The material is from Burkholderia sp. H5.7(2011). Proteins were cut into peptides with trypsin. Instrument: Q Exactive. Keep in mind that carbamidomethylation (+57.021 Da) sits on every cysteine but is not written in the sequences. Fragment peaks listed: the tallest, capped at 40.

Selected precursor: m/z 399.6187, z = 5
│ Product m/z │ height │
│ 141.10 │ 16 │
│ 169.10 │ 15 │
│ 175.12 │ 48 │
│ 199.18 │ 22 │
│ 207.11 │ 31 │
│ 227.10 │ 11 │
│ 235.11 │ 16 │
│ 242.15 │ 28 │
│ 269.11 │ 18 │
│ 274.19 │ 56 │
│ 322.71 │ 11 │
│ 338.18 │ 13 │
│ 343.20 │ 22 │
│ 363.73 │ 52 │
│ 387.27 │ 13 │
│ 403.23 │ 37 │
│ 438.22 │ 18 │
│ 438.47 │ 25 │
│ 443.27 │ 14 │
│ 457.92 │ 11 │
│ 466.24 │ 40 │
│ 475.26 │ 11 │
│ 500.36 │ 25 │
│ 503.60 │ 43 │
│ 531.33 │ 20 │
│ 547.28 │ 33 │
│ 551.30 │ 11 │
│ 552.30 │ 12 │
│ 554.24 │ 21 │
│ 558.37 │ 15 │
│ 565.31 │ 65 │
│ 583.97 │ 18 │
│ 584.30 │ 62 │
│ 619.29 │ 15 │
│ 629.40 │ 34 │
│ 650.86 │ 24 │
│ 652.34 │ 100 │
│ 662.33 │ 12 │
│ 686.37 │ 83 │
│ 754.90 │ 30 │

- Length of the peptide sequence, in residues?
  16 amino acid residues.

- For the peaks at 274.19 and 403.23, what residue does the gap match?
  Measured gap 129.04 versus residue mass 129.04: a match to glutamate (E).

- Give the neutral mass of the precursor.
  Applying (m/z − 1.00728) × 5 yields 1993.057 Da.

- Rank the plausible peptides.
  ILQMHANQREEIKEVR (0.99)

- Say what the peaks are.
  686.37: y11++
274.19: y2
175.12: y1
503.60: y12+++
403.23: y3
547.28: y13+++
754.90: y12++
650.86: y10++
199.18: a2
531.33: y4
322.71: y5++
457.92: y11+++

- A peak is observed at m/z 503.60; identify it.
  m/z 503.60, ion y12+++, the last 12 residues (HANQREEIKEVR), charge 3+.

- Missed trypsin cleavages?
  Missed cleavages: 2; C-terminal to R9 and K13.

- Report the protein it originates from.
  Elongation factor G (fusA, A0AA89CGT5, Burkholderia cepacia), residues 361 to 376; the same sequence is also encoded elsewhere (other genes: 1).